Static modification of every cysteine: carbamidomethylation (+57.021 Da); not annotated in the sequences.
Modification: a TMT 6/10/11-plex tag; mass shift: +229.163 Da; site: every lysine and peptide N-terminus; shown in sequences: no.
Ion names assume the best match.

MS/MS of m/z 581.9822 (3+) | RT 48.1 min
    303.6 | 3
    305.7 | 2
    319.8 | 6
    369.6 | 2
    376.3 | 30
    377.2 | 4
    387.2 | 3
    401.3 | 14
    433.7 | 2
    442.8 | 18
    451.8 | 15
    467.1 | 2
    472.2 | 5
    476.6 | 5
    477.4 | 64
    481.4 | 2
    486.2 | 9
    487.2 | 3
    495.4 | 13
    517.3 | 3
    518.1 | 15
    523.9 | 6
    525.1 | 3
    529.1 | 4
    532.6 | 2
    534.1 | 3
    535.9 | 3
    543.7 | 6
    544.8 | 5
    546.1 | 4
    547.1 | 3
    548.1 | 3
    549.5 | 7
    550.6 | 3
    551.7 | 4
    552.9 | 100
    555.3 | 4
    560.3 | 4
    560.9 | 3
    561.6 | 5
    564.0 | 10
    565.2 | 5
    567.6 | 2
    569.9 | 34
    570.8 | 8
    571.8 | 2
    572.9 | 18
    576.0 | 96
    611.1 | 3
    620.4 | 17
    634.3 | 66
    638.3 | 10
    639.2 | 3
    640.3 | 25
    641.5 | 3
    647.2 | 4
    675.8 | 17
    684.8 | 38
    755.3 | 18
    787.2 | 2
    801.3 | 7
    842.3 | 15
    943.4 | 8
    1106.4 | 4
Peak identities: y1 +K at 376.3; y2 +T at 477.4; y3 +Y at 640.3; y4 +D at 755.3; y5 +S at 842.3; y6 +T at 943.4; y6++ at 472.2; y7 +Y at 1106.4; b4 at 638.3; b5 +Y at 801.3; b5++ at 401.3; b6++ +T at 451.8; b7++ +S at 495.4; b8++ +D at 552.9; b9++ +Y at 634.3; b10++ +T at 684.8; b6-H2O++ at 442.8; b7-H2O++ at 486.2; b10-H2O++ at 675.8; precursor-H2O+++ at 576.0; y1 isotope at 377.2; b4 isotope at 639.2; y3 isotope at 641.5
Potential peptides:
#1 GHTLYTSDYTK, 99%
Formula: C73[13C]8H124N16[15N]2O24 | Mass error: +0.2 ppm | Share of listed intensity explained: 72% | Backbone bonds with an ion: 7 of 10 | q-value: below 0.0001 | Source protein: Rho GTPase-activating protein 12 (Arhgap12, Q8C0D4) | Protein positions: 348-358 | Protein's organism: Mus musculus | Measured neutral mass: 1742.925 Da | Order not fixed by the main ion series: G1-L4

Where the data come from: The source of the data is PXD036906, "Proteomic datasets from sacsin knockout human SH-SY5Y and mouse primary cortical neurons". The sample under study is from Mus musculus. Digest: trypsin. The peptide ions were fragmented by CID. MS2 resolution: low (0.5 m/z tolerance).